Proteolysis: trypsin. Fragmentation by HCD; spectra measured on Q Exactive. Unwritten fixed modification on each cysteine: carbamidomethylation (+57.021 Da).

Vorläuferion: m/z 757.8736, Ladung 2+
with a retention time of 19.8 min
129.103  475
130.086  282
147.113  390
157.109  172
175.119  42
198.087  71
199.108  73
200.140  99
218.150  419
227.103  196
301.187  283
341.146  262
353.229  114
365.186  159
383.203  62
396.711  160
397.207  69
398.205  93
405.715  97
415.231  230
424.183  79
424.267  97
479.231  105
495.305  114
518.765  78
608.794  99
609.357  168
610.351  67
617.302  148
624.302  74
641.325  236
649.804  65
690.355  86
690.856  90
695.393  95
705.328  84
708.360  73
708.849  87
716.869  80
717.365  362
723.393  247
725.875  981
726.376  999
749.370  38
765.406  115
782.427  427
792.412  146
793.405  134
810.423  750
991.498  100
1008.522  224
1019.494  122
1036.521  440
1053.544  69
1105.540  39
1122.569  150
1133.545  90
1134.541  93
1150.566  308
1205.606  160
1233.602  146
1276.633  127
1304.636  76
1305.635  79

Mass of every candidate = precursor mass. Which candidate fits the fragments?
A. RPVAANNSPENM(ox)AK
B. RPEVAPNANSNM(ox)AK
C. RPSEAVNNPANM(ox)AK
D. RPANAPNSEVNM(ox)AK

A

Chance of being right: 99%
Annotated peaks:
726.376,prec-CH4SO^2 M+1
725.875,prec-CH4SO^2
810.423,b8
129.103,y1-H2O
1036.521,b10
782.427,a8
218.150,y2
147.113,y1
1150.566,b11
301.187,y3-CH4SO
130.086,y1-NH3
341.146,int PEN
723.393,b7
641.325,y6-CH4SO
415.231,y4-CH4SO
1008.522,a10
609.357,b6
396.711,b8-H2O^2
365.186,y3
1122.569,a11
792.412,b8-H2O
1233.602,b12-CH4SO
793.405,b8-NH3
1019.494,b10-NH3
495.305,b5
353.229,b3
479.231,y4
200.140,y2-H2O
424.267,b4
405.715,b8^2
695.393,a7
1134.541,b11-NH3 M+1
1133.545,b11-NH3
705.328,y6
1305.635,b13-CH4SO M+1
518.765,b10^2
1304.636,b13-CH4SO
397.207,b8-NH3^2
749.370,prec-NH3^2